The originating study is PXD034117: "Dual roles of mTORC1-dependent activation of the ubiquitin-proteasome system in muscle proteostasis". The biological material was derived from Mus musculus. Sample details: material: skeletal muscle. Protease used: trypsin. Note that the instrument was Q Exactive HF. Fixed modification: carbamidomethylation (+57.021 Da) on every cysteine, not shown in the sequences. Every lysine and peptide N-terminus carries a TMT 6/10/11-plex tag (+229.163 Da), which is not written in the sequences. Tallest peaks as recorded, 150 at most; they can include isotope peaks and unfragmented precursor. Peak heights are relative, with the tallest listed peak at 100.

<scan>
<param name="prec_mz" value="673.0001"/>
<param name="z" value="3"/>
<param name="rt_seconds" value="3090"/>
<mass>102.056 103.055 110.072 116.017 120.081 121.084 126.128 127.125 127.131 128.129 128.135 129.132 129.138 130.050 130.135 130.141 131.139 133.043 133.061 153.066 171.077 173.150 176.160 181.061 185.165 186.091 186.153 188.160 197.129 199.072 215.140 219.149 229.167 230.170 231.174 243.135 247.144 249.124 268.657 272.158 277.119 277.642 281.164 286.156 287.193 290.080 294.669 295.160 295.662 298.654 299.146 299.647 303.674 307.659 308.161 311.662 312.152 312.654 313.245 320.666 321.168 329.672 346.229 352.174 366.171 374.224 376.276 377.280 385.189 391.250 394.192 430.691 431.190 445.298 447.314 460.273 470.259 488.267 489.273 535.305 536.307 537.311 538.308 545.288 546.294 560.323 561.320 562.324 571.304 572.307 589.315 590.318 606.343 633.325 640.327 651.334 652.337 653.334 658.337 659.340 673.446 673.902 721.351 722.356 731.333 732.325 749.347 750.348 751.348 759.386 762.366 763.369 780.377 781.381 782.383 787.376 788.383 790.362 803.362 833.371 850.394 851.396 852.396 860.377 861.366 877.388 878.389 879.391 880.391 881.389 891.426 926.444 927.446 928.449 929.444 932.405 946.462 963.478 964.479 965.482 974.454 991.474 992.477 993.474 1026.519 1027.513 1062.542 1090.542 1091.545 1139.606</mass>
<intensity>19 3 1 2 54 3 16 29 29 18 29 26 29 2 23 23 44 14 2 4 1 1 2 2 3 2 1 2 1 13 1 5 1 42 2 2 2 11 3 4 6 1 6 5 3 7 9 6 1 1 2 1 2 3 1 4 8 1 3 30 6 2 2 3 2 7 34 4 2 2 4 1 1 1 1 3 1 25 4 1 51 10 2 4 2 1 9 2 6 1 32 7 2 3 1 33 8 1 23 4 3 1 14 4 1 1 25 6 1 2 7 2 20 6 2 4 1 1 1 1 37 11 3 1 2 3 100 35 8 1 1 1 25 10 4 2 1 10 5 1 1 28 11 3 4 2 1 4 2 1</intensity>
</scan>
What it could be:
  GSNTCELVFEDCK (prob. 0.99)
Modifications: only the fixed ones
Theoretical neutral mass: 2015.9698 Da
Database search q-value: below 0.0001
Protein's organism: Mus musculus
Assignments:
mz,ion
376.28,y1+
536.31,y2+
268.66,y2++
651.33,y3+
780.38,y4+
927.45,y5+
1026.52,y6+
1139.61,y7+
287.19,b1+
374.22,b2+
488.27,b3+
589.32,b4+
749.35,b5+
878.39,b6+
991.47,b7+
1090.54,b8+
633.33,y3-H2O+
762.37,y4-H2O+
470.26,b3-H2O+
571.30,b4-H2O+
731.33,b5-H2O+
732.33,b5-NH3+
860.38,b6-H2O+
861.37,b6-NH3+
974.45,b7-NH3+
346.23,a2+
460.27,a3+
561.32,a4+
721.35,a5+
850.39,a6+
963.48,a7+
1062.54,a8+
215.14,internal EL-CO
219.15,internal VF-CO
243.14,internal EL
247.14,internal VF
249.12,internal FE-CO
277.12,internal FE
290.08,internal CE
489.27,internal ELVF
102.06,E immonium
120.08,F immonium
133.04,C(cam) immonium
230.17,cleaved tag
126.13,tag reporter
127.13,tag reporter
127.13,tag reporter
128.13,tag reporter
128.14,tag reporter
129.13,tag reporter
129.14,tag reporter
130.14,tag reporter
130.14,tag reporter
131.14,tag reporter
121.08,F immonium M+1
231.17,cleaved tag M+1
377.28,y1+ M+1
537.31,y2+ M+1
562.32,a4+ M+1
572.31,b4-H2O+ M+1
590.32,b4+ M+1
652.34,y3+ M+1
653.33,y3+ M+2
722.36,a5+ M+1
750.35,b5+ M+1
751.35,b5+ M+2
763.37,y4-H2O+ M+1
781.38,y4+ M+1
782.38,y4+ M+2
851.40,a6+ M+1
852.40,a6+ M+2
879.39,b6+ M+1
880.39,b6+ M+2
881.39,b6+ M+3
928.45,y5+ M+1
929.44,y5+ M+2
964.48,a7+ M+1
965.48,a7+ M+2
992.48,b7+ M+1
993.47,b7+ M+2
1091.55,b8+ M+1